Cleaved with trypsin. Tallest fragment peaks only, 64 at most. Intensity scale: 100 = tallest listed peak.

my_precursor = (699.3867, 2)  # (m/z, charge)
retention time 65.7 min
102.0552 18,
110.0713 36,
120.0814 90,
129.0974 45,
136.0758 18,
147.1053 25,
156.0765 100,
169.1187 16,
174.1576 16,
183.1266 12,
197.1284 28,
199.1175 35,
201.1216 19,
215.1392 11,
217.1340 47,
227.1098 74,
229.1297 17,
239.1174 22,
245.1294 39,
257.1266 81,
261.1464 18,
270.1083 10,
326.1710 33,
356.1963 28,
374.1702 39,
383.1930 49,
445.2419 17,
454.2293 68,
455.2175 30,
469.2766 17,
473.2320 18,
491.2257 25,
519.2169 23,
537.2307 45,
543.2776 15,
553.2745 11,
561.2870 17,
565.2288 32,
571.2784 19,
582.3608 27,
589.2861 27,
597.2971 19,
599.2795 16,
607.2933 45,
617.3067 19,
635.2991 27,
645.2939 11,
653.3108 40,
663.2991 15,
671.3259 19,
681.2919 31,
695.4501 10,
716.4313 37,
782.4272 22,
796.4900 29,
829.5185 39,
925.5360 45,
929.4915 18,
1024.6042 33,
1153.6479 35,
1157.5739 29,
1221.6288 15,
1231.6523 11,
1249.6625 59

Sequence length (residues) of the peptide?
12 residues long.

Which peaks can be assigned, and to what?
156.0765 y1+ +H | 257.1266 y2+ +T | 356.1963 y3+ +V | 469.2766 y4+ +L | 582.3608 y5+ +L | 695.4501 y6+ +I | 796.4900 y7+ +T | 925.5360 y8+ +E | 1024.6042 y9+ +V | 1153.6479 y10+ +E | 245.1294 b2+ +FP | 374.1702 b3+ +E | 473.2320 b4+ +V | 929.4915 b8+ | 239.1174 y2-H2O+ | 217.1340 a2+ | 445.2419 a4+ | 326.1710 internal PEV | 102.0552 E immonium | 110.0713 H immonium | 120.0814 F immonium

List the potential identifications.
FPEVETILLVTH, probability 0.99